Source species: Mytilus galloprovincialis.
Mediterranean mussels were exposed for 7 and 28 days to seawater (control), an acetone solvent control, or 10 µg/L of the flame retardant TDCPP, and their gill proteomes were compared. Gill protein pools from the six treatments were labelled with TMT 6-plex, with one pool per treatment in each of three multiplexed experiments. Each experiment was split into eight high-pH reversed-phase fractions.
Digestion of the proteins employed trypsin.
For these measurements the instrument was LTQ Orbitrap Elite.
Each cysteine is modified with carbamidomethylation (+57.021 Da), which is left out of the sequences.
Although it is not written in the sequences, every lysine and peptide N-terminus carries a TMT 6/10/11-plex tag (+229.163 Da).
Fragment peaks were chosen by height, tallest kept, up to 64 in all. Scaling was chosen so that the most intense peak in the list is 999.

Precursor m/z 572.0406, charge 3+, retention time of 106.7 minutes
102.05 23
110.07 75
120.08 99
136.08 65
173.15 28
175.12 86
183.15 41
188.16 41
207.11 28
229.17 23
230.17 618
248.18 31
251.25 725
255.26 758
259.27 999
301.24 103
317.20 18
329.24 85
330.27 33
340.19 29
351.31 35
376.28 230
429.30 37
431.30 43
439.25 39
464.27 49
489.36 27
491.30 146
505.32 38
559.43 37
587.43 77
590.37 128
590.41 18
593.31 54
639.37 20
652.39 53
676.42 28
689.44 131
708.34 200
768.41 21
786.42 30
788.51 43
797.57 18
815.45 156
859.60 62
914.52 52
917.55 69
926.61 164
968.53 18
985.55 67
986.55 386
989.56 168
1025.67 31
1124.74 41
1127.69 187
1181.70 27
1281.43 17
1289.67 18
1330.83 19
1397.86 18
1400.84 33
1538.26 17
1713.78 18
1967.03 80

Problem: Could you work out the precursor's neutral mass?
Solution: 1713.100 Da, from (m/z − 1.00728) × 3.

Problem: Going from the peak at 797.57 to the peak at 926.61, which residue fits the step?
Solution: A residue mass of 129.04, that of glutamate (E), matches the observed gap of 129.04.

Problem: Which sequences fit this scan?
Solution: KPIEVVVDK - 99%

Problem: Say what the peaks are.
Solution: 102.05 (imm. E) | 230.17 (intact tag) | 376.28 (y1) | 491.30 (y2) | 559.43 (a1) | 587.43 (b1) | 590.37 (y3) | 689.44 (y4) | 788.51 (y5) | 797.57 (b3) | 917.55 (y6) | 926.61 (b4) | 1025.67 (b5) | 1124.74 (b6) | 1127.69 (y8)

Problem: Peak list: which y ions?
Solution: y1, y2, y3, y4, y5, y6 and y8.

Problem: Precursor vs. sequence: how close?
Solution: Against the calculated m/z of 572.0409, the error is -0.5 ppm.